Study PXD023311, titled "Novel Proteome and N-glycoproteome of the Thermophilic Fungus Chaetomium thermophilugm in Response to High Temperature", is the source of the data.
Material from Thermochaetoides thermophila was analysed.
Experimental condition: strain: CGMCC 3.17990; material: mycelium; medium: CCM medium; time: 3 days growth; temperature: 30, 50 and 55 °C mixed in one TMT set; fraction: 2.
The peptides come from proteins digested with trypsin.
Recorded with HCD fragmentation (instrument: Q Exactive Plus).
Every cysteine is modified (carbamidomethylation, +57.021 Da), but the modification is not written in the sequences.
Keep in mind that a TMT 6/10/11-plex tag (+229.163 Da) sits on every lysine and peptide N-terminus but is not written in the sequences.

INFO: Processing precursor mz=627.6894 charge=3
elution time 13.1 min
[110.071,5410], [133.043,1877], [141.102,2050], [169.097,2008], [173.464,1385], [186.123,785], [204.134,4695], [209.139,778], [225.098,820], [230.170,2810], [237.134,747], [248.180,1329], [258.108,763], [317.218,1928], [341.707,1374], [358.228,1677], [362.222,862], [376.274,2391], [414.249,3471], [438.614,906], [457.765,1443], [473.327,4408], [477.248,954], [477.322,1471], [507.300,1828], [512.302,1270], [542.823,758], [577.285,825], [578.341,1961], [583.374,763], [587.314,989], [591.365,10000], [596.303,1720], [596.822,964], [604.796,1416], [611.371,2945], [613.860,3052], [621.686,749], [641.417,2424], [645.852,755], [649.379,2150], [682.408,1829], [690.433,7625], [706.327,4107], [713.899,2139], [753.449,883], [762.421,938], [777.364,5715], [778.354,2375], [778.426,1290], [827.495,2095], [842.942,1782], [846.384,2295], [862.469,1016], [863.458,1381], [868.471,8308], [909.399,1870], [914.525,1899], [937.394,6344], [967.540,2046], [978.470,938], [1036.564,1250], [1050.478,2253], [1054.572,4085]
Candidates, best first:
1. GAPGVAADVSHVNTK | secure
Mods: only the fixed ones; Calculated mass: 1880.0522 Da; Error: -3.1 ppm; Share of listed intensity explained: 54%; Backbone bonds with an ion: 13 of 14; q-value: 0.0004; Source protein: Malate dehydrogenase (CTHT_0032190, G0S4Z3); Position in protein: 55-69; Protein's organism: Chaetomium thermophilum; Measured neutral mass: 1880.046 Da
Peaks accounted for: y1 (376.274) | y2 (477.322) | y3 (591.365) | y4 (690.433) | y5 (827.495) | y5^2 (414.249) | y6 (914.525) | y6^2 (457.765) | y7^2 (507.300) | y12^2 (713.899) | y13^2 (762.421) | b2 (358.228) | b4 (512.302) | b5 (611.371) | b6 (682.408) | b7 (753.449) | b8 (868.471) | b9 (967.540) | b10 (1054.572) | b12^2 (645.852) | b10-18 (1036.564) | b11-18^2 (587.314) | a5 (583.374) | parent-18^3 (621.686) | AP-28 internal (141.102) | AP internal (169.097) | HV-28 internal (209.139) | SH internal (225.098) | HV internal (237.134) | AAD internal (258.108) | immonium H (110.071) | whole tag (230.170)